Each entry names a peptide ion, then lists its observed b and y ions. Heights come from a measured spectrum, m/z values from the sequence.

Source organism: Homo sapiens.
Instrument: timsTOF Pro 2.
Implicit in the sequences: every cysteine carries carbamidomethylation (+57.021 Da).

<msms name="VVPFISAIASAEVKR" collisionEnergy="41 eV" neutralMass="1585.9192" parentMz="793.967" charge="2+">
<Mz>303.214 402.282 443.265 531.325 556.349 602.362 643.381 689.394 714.419 760.431 873.515 944.552 1031.584 1144.668 1291.737 1388.790</Mz>
<intensity>60.3 73.1 28.2 28.2 43.6 100.0 12.8 19.2 12.8 88.5 79.5 51.3 87.2 14.1 14.1 34.6</intensity>
<label>"y_2" "y_3" "b_4" "y_4" "b_5" "y_5" "b_6" "y_6" "b_7" "y_7" "y_8" "y_9" "y_10" "y_11" "y_12" "y_13"</label>
</msms>

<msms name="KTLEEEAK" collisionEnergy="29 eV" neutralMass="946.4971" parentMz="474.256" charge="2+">
<Mz>347.193 476.235 601.319 718.362 819.409</Mz>
<intensity>14.3 100.0 52.9 87.2 45.7</intensity>
<label>"y_3" "y_4" "b_5" "y_6" "y_7"</label>
</msms>

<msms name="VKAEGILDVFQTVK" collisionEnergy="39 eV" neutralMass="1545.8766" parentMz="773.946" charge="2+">
<Mz>347.229 428.250 475.287 485.272 598.356 622.356 711.440 721.424 826.467 836.451 925.535 949.535 1062.619 1072.604 1119.641 1200.662 1248.683 1301.710 1319.721 1400.778</Mz>
<intensity>67.1 79.4 15.1 86.3 100.0 87.7 71.2 16.4 49.3 30.1 31.5 86.3 69.9 38.4 61.6 58.9 34.3 15.1 31.5 34.3</intensity>
<label>"y_3" "b_4" "y_4" "b_5" "b_6" "y_5" "b_7" "y_6" "b_8" "y_7" "b_9" "y_8" "y_9" "b_10" "y_10" "b_11" "y_11" "b_12" "y_12" "b_13"</label>
</msms>

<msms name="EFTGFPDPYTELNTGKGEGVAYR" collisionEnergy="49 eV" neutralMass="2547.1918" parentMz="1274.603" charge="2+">
<Mz>435.187 565.309 582.256 794.336 1037.537</Mz>
<intensity>44.1 61.8 100.0 36.8 16.2</intensity>
<label>"b_4" "y_5" "b_5" "b_7" "y_10"</label>
</msms>

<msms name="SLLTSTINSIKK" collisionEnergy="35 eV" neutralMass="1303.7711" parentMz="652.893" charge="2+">
<Mz>275.208 388.292 415.255 475.324 502.287 589.367 702.451 803.499 890.531 991.578 1104.662</Mz>
<intensity>39.3 72.6 26.7 18.5 57.8 34.8 41.5 22.2 72.6 100.0 57.0</intensity>
<label>"y_2" "y_3" "b_4" "y_4" "b_5" "y_5" "y_6" "y_7" "y_8" "y_9" "y_10"</label>
</msms>

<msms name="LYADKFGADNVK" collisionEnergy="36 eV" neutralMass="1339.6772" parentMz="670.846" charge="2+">
<Mz>277.155 348.192 360.224 463.219 475.251 546.288 591.314 603.310 738.382 750.378 866.441 993.500 1064.537 1095.510 1227.600</Mz>
<intensity>78.3 100.0 35.8 53.3 8.3 10.8 9.2 47.5 8.3 38.3 8.3 9.2 46.7 23.3 19.2</intensity>
<label>"b_2" "b_3" "y_3" "b_4" "y_4" "y_5" "b_5" "y_6" "b_6" "y_7" "b_8" "y_9" "y_10" "b_10" "y_11"</label>
</msms>

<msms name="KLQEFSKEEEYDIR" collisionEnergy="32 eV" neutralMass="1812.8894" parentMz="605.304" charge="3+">
<Mz>288.203 403.230 477.214 495.766 499.287 566.293 658.312 695.336 722.833 733.388 763.854 786.862 824.378 843.404 861.483 953.421 1315.616</Mz>
<intensity>64.6 25.6 54.9 65.9 34.2 64.6 68.3 100.0 35.4 54.9 68.3 15.9 98.8 47.6 43.9 29.3 36.6</intensity>
<label>"y_2" "y_3" "y_7++" "b_8++" "b_4" "y_4" "y_10++" "y_5" "y_11++" "b_6" "b_12++" "y_12++" "y_6" "y_13++" "b_7" "y_7" "y_10"</label>
</msms>

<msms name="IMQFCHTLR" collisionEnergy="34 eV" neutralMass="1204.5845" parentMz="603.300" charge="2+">
<Mz>389.251 526.310 686.340 833.409 961.467 1092.508</Mz>
<intensity>40.4 10.1 34.4 29.3 100.0 23.2</intensity>
<label>"y_3" "y_4" "y_5" "y_6" "y_7" "y_8"</label>
</msms>

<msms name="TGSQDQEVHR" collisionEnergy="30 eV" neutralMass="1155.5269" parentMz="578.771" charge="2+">
<Mz>312.178 411.246 489.194 540.289 668.347 783.374 911.433 998.465</Mz>
<intensity>97.1 35.7 34.3 61.4 88.6 71.4 64.3 100.0</intensity>
<label>"y_2" "y_3" "b_5" "y_4" "y_5" "y_6" "y_7" "y_8"</label>
</msms>